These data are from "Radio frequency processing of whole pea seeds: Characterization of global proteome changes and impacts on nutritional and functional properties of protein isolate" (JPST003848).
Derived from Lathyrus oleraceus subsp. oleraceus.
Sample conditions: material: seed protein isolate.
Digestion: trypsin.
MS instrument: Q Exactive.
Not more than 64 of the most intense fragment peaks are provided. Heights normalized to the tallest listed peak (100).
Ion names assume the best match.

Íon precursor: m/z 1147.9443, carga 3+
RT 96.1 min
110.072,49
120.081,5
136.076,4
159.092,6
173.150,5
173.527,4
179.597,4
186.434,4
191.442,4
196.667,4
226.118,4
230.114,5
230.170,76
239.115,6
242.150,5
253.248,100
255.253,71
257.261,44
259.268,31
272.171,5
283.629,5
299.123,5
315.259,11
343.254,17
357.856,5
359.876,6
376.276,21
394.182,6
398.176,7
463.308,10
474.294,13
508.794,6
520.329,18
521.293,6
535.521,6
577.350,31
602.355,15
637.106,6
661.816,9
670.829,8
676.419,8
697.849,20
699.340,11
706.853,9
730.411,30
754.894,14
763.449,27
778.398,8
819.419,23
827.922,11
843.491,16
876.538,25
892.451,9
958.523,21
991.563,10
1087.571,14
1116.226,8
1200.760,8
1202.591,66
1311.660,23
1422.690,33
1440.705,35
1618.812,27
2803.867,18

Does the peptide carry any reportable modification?
Yes, it bears a TMT 6/10/11-plex tag on the N-terminus and a TMT 6/10/11-plex tag on K27.

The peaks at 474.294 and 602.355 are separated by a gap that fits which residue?
That is a gap of 128.061, so it matches glutamine (Q) (residue mass 128.059).

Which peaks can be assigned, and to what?
376.28,y1 +K[TMT6plex]
463.31,y2 +S
520.33,y3 +G
577.35,y4 +G
676.42,y5 +V
763.45,y6 +S
876.54,y7 +L
991.56,y8 +D
343.25,b1 +[TMT6plex]-I
474.29,b2 +M
602.36,b3 +Q
730.41,b4 +Q
843.49,b5 +I
958.52,b6 +D
1087.57,b7 +E
1202.59,b8 +D
1440.71,b10 +HT
827.92,b12^2 +LT
661.82,b9-NH3^2
1422.69,b10-H2O
315.26,a1
230.11,internal TQ
239.12,internal HT
242.15,internal QI
110.07,imm H
159.09,imm W
230.17,whole tag

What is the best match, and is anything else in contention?
[TMT6plex]-IMQQIDEDHTLTQLANAWLDLSVGGSK[TMT6plex] 99%